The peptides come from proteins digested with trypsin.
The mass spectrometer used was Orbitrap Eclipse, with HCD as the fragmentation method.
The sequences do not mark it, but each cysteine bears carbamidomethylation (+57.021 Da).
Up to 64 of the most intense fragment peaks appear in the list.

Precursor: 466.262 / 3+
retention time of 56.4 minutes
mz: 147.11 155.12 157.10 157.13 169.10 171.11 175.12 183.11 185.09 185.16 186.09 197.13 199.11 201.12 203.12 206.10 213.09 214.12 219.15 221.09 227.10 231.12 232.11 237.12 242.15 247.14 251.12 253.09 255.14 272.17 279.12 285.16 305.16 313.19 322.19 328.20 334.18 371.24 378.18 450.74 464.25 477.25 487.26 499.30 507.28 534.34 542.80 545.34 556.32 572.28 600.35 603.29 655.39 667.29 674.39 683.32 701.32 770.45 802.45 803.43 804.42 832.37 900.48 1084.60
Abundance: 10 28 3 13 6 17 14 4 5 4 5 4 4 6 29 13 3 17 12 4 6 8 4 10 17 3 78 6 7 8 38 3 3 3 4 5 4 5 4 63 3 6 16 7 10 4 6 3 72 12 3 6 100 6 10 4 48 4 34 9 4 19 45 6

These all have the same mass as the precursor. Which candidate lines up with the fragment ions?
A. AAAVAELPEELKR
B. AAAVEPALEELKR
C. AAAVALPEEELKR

C, i.e. AAAVALPEEELKR. Ion types: b and y; matched: 8 for A, 7 for B and 11 for C.

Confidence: 0.99
Fragment ions:
175.12,y1
214.12,b3
242.15,int AAV
313.19,b4
450.74,y7++
507.28,y8++
542.80,y9++
545.34,y4
674.39,y5
803.43,y6
900.48,y7
1084.60,y9
Probably mixed in: MFVGQVPR (2+), giving y2 272.17, b2 279.12, y3 371.24, b3 378.18, y4 499.30, y5 556.32, y6 655.39, y7 802.45